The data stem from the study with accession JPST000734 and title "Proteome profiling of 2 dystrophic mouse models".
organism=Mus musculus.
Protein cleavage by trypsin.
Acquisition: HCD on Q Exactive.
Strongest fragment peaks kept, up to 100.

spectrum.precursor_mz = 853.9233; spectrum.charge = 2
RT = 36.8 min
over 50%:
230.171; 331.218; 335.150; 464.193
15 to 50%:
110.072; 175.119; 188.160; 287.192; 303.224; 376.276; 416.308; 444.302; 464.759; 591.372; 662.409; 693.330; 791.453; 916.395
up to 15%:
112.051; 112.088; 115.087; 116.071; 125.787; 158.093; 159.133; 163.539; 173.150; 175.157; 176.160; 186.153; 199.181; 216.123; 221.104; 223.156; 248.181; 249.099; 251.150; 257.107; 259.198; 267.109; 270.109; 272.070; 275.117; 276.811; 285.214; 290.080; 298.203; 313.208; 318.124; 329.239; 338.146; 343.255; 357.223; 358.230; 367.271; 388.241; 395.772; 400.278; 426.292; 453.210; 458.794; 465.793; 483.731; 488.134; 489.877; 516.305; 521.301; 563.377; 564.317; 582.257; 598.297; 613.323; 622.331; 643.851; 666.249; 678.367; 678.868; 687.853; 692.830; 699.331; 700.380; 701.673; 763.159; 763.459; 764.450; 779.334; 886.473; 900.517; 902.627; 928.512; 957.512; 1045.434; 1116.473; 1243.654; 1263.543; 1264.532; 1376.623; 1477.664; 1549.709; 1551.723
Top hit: [TMT6plex]-TIFAEHLSDEC[Carbamidomethyl]R [0.99]
PTMs: a TMT 6/10/11-plex tag on the N-terminus and carbamidomethylation on C11; Formula: C70[13C]4H116N19[15N]O24S; Error: +1.4 ppm; Protein: Large ribosomal subunit protein uL3-like (Rpl3l, E9PWZ3); Organism: Mus musculus; Observed mass: 1705.832 Da; Stretches of unproven order: S8-D9
Annotated peaks: 230.171 [whole tag], 464.193 [y3], 331.218 [b1], 335.150 [y2], 110.072 [Imm-H], 791.453 [b5], 444.302 [b2], 175.119 [y1], 464.759 [b6²⁺], 916.395 [y7], 591.372 [b3], 662.409 [b4], 303.224 [a1], 416.308 [a2], 158.093 [y1-NH3], 900.517 [a6], 928.512 [b6], 1376.623 [y11], 666.249 [y5], 1263.543 [y10], 779.334 [y6], 426.292 [b2-H2O], 1243.654 [b9], 453.210 [int. HLSD], 1116.473 [y9], 251.150 [int. HL], 622.331 [b9²⁺], 249.099 [int. EH-H2O], 763.459 [a5], 318.124 [y2-NH3], 112.088 [Imm-R-NH3], 267.109 [int. EH], 338.146 [int. AEH], 613.323 [b9-H2O²⁺], 563.377 [a3], 521.301 [b7²⁺], 1045.434 [y8], 223.156 [int. HL-CO], 272.070 [int. EC[Carbamidomethyl]-H2O], 290.080 [int. EC[Carbamidomethyl]]